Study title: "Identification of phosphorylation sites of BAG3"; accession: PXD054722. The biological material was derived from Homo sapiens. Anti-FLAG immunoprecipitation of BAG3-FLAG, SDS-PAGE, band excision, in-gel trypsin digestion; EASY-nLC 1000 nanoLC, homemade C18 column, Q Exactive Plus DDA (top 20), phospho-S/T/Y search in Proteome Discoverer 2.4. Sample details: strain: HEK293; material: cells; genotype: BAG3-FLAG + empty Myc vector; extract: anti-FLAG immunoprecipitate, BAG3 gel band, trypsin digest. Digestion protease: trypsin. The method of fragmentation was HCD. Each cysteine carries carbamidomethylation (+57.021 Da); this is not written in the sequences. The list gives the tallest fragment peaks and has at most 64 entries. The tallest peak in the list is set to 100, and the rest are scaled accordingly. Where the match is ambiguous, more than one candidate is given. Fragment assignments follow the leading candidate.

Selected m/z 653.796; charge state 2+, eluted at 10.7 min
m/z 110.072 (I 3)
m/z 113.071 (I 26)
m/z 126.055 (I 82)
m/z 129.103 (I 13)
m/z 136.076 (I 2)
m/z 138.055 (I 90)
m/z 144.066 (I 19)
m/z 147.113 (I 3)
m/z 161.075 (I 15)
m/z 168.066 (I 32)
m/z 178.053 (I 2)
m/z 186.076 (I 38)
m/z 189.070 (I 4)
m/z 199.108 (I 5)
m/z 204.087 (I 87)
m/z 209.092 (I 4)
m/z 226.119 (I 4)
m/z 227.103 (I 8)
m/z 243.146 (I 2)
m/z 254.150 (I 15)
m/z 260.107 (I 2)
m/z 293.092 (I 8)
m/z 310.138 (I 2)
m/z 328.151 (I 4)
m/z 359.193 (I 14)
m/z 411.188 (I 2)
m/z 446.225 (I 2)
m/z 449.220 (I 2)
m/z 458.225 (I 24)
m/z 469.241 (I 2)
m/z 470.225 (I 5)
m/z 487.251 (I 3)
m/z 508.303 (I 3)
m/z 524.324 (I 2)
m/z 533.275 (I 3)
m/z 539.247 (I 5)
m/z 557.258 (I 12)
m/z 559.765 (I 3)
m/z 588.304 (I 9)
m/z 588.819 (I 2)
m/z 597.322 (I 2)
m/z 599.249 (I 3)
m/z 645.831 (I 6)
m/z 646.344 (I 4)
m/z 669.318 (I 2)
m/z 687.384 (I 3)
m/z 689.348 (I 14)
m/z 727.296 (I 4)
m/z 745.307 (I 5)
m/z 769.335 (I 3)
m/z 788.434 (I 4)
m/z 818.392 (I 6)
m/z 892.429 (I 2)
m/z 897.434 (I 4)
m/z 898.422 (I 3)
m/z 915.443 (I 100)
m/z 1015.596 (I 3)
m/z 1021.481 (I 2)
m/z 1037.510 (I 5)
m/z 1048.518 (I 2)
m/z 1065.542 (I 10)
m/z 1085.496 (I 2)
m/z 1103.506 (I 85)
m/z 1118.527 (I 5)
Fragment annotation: 129.103 (y1-H2O), 138.055 (ox HexNAc fragment), 144.066 (ox HexNAc fragment), 147.113 (y1), 161.075 (a2), 168.066 (ox HexNAc-2H2O), 186.076 (ox HexNAc-H2O), 189.070 (b2), 199.108 (int(PE-CO)), 204.087 (ox HexNAc), 209.092 (int(PE-H2O)), 226.119 (int(QP)), 227.103 (int(PE)), 310.138 (int(PET-H2O)), 328.151 (int(PET)), 359.193 (y3), 449.220 (y8-H2O^2), 458.225 (y8^2), 469.241 (y4-H2O), 470.225 (y4-NH3), 487.251 (y4), 557.258 (int(PETTQ)), 588.304 (y5), 599.249 (b6-H2O), 689.348 (y6), 818.392 (y7), 897.434 (y8-H2O), 898.422 (y8-NH3), 915.443 (y8), 1103.506 (Y0)
Putative IDs:
1. GMPETTQPDK, carrying O-linked sugar of composition HexNAc1 (+203.079 Da) at an undetermined site	0.90
Neutral mass: 1305.577 Da